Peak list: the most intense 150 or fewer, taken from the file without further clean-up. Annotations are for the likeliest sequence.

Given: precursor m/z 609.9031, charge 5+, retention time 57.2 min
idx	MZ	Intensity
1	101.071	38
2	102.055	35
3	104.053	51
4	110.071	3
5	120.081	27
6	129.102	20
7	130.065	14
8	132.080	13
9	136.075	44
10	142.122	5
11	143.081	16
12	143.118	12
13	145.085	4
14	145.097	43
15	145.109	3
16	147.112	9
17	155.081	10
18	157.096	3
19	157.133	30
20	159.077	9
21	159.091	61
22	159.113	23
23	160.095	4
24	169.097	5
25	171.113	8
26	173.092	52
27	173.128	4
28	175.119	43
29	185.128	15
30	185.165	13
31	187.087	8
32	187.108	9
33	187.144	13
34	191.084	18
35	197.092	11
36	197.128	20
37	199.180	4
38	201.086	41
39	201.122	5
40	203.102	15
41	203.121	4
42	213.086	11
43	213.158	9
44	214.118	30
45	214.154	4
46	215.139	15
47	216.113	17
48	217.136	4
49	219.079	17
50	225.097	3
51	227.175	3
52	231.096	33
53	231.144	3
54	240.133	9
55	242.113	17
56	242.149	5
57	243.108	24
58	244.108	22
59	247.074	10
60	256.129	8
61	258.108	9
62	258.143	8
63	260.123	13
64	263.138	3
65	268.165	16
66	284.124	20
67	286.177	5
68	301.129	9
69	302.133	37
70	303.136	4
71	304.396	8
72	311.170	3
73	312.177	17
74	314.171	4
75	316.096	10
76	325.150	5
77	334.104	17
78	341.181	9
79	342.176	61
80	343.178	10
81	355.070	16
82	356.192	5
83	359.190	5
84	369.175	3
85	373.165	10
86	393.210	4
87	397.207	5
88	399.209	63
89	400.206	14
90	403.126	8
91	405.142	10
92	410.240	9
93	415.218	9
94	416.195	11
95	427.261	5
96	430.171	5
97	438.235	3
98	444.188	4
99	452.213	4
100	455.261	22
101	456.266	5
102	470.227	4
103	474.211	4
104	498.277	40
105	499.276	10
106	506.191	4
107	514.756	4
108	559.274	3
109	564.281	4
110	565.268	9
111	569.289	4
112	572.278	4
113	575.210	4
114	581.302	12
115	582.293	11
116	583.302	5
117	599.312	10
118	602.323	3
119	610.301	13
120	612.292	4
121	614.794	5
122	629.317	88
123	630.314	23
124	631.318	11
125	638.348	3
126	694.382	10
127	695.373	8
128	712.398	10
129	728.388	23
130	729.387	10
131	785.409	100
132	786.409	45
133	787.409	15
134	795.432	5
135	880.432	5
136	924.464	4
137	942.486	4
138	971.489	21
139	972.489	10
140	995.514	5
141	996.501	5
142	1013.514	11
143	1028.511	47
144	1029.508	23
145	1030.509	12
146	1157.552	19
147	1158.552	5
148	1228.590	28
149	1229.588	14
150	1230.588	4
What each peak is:
ion	m/z
immonium Q	101.071
immonium E	102.055
immonium M	104.053
immonium H	110.071
internal GV-28	129.102
internal IG-28	143.118
internal TA-28	145.097
internal TA-18	155.081
internal GV	157.096
internal AI-28	157.133
internal AS	159.077
immonium W	159.091
internal SV-28	159.113
immonium W 13C	160.095
internal SV-18	169.097
internal IG	171.113
internal TA	173.092
internal SI-28	173.128
y1	175.119
internal AI	185.128
internal SV	187.108
internal IT-28	187.144
internal SM-28	191.084
b2-17	197.092
internal IT-18	197.128
internal EA	201.086
internal SI	201.122
internal TE-28	203.102
internal TE-18	213.086
b2	214.118
internal QI-28	214.154
internal IT	215.139
internal GW-28	216.113
internal SM	219.079
internal SH	225.097
internal TE	231.096
internal IGS-18	240.133
internal TAS-18	242.113
internal QI	242.149
internal NQ	243.108
internal GW	244.108
internal MD	247.074
internal AEG	258.108
internal IGS	258.143
internal TAS	260.123
internal AIT-18	268.165
internal TEA-18	284.124
internal AIT	286.177
internal GWG	301.129
internal TEA	302.133
internal TEA 13C	303.136
y2	312.177
internal EAI	314.171
internal SMD-18	316.096
b3-17	325.150
internal SMD	334.104
b3	342.176
internal WGV	343.178
internal NQI	356.192
internal GSIT	359.190
y7^2	393.210
y3	399.209
internal ASMD	405.142
internal ITEA	415.218
internal EGWG	430.171
b4-17	438.235
internal AEGW	444.188
b4	455.261
b4 13C	456.266
y4	498.277
y4 13C	499.276
y9^2	514.756
b6-18	581.302
b6-17	582.293
b6-17 13C	583.302
b6	599.312
y5-17	612.292
y11^2	614.794
y5	629.317
b7-18	694.382
b7-17	695.373
b7	712.398
y6	728.388
y6 13C	729.387
y7	785.409
y7 13C	786.409
y7 13C2	787.409
b8-18	795.432
b9	942.486
y8	971.489
y8 13C	972.489
b10-18	995.514
b10-17	996.501
y9	1028.511
y9 13C	1029.508
y9 13C2	1030.509
y10	1157.552
y10 13C	1158.552
y11	1228.590
y11 13C	1229.588
y11 13C2	1230.588
Candidates: {"VNQIGSITEAITASMDSVAEGWGVMVSHR": "firm, 99%"}
Formula: C129H209N37O44S2 | Calculated monoisotopic mass: 3044.4696 Da | Error: +3.1 ppm | Bonds covered: 17 of 28 | Source protein: phosphopyruvate hydratase (PCOR1329_LOCUS25893, A0ABN9S2A9) | Residues the ladder does not order: V1-N2, G5-S6, T8-E9, A10-V18

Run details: Source species: Prorocentrum donghaiense. Conditions of this sample: material: cells (field phytoplankton); setting: coastal sea, dinoflagellate bloom area; extract: tryptic peptides, high-pH reversed-phase fraction. Proteolytic enzyme: trypsin. The measurements used Q Exactive HF as the mass spectrometer and HCD for fragmentation.